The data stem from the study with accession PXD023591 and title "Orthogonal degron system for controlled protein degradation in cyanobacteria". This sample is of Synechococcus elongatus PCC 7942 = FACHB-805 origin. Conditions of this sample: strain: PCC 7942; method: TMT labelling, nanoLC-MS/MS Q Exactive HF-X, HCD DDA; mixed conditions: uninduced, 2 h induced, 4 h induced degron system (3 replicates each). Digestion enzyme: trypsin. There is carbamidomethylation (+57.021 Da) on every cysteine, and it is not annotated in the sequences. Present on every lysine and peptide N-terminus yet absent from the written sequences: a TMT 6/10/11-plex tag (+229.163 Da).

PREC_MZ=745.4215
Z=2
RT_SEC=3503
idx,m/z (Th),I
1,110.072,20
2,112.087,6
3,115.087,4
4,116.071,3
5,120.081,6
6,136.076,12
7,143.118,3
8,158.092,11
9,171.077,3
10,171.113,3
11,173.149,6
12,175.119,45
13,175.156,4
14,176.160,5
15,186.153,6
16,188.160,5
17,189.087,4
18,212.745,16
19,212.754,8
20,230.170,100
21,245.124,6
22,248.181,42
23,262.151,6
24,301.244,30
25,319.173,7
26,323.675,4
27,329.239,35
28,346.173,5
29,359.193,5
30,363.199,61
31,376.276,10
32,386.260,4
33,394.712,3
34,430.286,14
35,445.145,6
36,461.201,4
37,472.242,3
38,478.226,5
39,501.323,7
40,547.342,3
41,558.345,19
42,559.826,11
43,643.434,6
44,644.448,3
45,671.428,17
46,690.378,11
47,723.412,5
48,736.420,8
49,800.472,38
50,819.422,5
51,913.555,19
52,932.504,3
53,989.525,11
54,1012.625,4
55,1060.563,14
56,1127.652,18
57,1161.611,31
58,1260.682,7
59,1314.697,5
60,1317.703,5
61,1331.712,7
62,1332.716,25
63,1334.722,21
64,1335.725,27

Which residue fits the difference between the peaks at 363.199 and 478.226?
It works out to 115.027, which fits aspartate (D) (residue mass 115.027).

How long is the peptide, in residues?
12 residues in total.

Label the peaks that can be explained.
175.119 y1; 262.151 y2; 363.199 y3; 478.226 y4; 690.378 y6; 819.422 y7; 932.504 y8; 989.525 y9; 1060.563 y10; 1161.611 y11; 329.239 b1; 430.286 b2; 501.323 b3; 558.345 b4; 671.428 b5; 800.472 b6; 913.555 b7; 1012.625 b8; 1127.652 b9; 158.092 y1-17; 245.124 y2-17; 346.173 y3-17; 461.201 y4-17; 301.244 a1; 643.434 a5; 736.420 p-18(2+); 143.118 GI-28 internal; 171.077 TS-18 internal; 171.113 GI internal; 189.087 TS internal; 112.087 immonium R-17; 230.170 cleaved tag

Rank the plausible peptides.
1) VTAGIELVDTSR, near certain, 99%

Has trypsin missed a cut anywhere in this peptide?
Count: 0.

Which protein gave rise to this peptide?
Ribonuclease J (rnj, Q31M43), residues 452 to 463; it is shared, with other genes numbering 2.

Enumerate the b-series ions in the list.
b1, b2, b3, b4, b5, b6, b7, b8 and b9.